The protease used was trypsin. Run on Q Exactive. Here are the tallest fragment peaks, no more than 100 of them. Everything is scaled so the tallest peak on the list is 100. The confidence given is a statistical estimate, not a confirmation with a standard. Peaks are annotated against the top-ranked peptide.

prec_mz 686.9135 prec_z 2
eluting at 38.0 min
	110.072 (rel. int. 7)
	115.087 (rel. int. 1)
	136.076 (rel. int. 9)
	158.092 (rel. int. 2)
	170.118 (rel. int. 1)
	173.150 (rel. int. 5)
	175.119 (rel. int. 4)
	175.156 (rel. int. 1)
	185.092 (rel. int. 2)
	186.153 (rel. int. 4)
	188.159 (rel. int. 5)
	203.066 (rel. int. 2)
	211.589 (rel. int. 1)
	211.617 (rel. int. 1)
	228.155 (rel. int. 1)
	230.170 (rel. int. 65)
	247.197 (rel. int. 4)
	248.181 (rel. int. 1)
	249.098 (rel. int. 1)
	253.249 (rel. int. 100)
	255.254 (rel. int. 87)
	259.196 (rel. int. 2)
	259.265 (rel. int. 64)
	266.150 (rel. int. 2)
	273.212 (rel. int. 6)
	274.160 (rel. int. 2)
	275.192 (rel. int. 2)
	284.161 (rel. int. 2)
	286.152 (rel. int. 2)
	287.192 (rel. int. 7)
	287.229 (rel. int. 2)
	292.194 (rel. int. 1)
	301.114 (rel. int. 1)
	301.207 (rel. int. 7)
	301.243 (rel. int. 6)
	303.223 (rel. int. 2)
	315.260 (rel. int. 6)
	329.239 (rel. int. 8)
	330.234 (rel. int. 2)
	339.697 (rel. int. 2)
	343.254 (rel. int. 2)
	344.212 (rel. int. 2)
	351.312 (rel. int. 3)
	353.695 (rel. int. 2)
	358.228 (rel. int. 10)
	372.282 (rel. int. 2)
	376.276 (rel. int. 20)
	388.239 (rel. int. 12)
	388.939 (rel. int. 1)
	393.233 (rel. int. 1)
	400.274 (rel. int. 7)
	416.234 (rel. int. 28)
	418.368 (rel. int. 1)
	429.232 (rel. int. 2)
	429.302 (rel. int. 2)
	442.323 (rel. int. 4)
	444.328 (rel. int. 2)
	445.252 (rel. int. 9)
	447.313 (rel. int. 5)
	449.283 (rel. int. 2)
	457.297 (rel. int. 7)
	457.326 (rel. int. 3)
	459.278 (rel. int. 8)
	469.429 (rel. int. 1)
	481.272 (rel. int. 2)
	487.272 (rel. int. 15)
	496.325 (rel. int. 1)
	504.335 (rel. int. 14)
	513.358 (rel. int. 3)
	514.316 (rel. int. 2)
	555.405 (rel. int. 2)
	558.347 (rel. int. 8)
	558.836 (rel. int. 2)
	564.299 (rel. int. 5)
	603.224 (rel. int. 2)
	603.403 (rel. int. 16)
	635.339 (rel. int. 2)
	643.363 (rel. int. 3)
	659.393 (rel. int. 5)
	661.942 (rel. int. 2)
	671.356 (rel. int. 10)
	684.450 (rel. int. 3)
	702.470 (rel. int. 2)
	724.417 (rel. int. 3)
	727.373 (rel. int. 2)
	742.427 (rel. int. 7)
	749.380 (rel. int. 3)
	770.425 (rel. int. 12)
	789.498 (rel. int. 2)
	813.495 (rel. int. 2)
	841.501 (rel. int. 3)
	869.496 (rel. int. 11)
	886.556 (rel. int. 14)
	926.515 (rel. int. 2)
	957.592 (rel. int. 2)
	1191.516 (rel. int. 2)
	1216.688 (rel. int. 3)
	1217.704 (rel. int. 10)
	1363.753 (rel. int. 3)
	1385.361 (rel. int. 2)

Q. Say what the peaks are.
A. 376.276 y_1, 447.313 y_2, 504.335 y_3, 603.403 y_4, 702.470 y_5, 789.498 y_6, 886.556 y_7, 957.592 y_8, 287.192 b_1, 416.234 b_2, 487.272 b_3, 671.356 b_5, 770.425 b_6, 869.496 b_7, 926.515 b_8, 429.302 y_2-H2O, 259.196 a_1, 388.239 a_2, 459.278 a_3, 643.363 a_5, 742.427 a_6, 841.501 a_7, 266.150 int(PSV-H2O), 284.161 int(PSV), 230.170 intact tag

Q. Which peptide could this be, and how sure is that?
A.
1) [TMT6plex]-GEAPSVVGAK[TMT6plex] - 99%

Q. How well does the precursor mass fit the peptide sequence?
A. Error -0.2 ppm vs. calculated m/z 686.9137.

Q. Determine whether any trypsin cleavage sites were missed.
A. No, none.

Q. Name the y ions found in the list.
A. y1, y2, y3, y4, y5, y6, y7 and y8.